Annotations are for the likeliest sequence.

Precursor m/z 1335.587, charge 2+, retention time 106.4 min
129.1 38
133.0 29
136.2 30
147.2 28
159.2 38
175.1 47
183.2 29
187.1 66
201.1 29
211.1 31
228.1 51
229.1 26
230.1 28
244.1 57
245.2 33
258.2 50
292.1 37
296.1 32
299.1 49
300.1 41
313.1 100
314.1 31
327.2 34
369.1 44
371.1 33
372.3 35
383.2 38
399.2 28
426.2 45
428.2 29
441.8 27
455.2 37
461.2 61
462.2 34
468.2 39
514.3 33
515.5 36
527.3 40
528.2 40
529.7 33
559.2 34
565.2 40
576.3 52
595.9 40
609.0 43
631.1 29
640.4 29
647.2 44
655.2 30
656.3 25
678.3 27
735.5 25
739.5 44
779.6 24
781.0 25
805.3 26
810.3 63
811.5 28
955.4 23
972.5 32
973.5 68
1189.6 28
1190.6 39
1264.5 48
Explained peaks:
129.1 y1-H2O
136.2 imm Y
147.2 y1
244.1 b2
313.1 b3-H2O
426.2 b4-H2O
461.2 y4
576.3 y5
647.2 y6
810.3 y7
955.4 y8-H2O
973.5 y8
1264.5 y10
Leading candidate: DQSLGEVDFC(cam)AAIYQYYADNAEK
Certainty: fairly high, 90%
Calculated monoisotopic mass: 2669.1592 Da
Explained intensity: 27%
Bond coverage: 8 of 22
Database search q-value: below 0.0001
Precursor neutral mass: 2669.159 Da

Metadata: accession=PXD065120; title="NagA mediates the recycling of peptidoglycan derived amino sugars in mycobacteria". Species: Mycolicibacterium smegmatis. Experimental condition: material: whole cells; medium: Middlebrook 7H9; time: mid-exponential phase (OD600 0.8); genotype: nagA deletion mutant. The sample was digested using trypsin. Recorded on Orbitrap Fusion. Fragments were measured at unit resolution, so match them within 0.5 m/z.